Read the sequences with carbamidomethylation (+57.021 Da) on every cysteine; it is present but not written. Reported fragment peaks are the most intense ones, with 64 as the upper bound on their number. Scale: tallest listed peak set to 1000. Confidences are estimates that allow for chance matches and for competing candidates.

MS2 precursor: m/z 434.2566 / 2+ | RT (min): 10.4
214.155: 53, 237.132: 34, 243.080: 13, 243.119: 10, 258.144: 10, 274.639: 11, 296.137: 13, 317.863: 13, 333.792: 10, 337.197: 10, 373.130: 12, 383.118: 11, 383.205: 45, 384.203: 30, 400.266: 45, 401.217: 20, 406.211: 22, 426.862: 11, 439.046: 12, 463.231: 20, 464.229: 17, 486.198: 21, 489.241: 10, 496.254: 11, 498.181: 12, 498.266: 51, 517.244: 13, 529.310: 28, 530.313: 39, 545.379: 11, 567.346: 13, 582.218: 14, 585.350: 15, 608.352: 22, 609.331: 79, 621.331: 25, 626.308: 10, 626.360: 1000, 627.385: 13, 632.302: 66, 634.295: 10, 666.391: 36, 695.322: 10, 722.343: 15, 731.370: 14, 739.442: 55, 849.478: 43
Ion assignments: 400.27 (y3+), 529.31 (y4+), 626.36 (y5+), 739.44 (y6+), 608.35 (y5-H2O+), 609.33 (y5-NH3+), 214.16 (a2+), 383.21 (internal PER)
Possible peptides:
- QIPERPK (confident)
Formula: C38H66N12O11; Calculated monoisotopic mass: 866.4974 Da; Matched intensity: 64%; Backbone bonds with an ion: 4 of 6; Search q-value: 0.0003; From protein: Methionine synthase (CCNA_02222, A0A0H3CBH9); Location: 339-345; Measured neutral mass: 866.499 Da; Order not shown by the fragments: R5-K7

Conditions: The material is from Caulobacter vibrioides NA1000. Sample details: strain: NA1000; medium: PYE. Proteins were subjected to digestion with trypsin. The instrument in this experiment was timsTOF Pro.